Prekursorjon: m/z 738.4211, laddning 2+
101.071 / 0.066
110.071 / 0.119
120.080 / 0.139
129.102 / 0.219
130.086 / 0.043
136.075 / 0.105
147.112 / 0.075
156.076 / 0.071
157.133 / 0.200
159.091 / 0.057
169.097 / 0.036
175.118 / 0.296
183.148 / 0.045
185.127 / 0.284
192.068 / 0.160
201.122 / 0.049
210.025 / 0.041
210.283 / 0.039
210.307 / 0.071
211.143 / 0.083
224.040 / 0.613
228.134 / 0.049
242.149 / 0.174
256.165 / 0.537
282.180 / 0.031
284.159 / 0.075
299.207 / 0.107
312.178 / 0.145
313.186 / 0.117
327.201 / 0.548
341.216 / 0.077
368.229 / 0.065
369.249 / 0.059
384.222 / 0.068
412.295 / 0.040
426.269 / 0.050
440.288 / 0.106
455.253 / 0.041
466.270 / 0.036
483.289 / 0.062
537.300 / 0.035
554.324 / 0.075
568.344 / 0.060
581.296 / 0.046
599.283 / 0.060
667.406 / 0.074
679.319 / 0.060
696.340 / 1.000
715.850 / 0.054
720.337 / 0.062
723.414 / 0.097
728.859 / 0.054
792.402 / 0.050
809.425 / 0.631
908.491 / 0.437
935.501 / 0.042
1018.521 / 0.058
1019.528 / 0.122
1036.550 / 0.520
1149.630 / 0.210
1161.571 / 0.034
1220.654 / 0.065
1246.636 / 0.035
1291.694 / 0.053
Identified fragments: 101.071 imm. Q, 110.071 imm. H, 157.133 a2, 169.097 int(PA), 175.118 y1, 183.148 int(LP-CO), 185.127 b2, 211.143 int(LP), 228.134 int(QV), 242.149 int(LQ), 256.165 b3, 282.180 int(LPA), 299.207 a4, 312.178 y2, 313.186 int(ALQ), 327.201 b4, 341.216 int(LQV), 369.249 int(IAAL), 384.222 int(AALQ), 440.288 b5, 568.344 b6, 599.283 y5, 667.406 b7, 679.319 y6-NH3, 696.340 y6, 792.402 y7-NH3, 809.425 y7, 908.491 y8, 1019.528 y9-NH3, 1036.550 y9, 1149.630 y10, 1220.654 y11, 1291.694 y12
Leading candidate: AIAALQVLPASEHR
Confidence: 99%
Chemical formula: C65H110N20O19; Calculated monoisotopic mass: 1474.8256 Da; Matched intensity: 71%; Neutral mass: 1474.828 Da

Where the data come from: Proteins were subjected to digestion with trypsin. Instrument used: Q Exactive HF.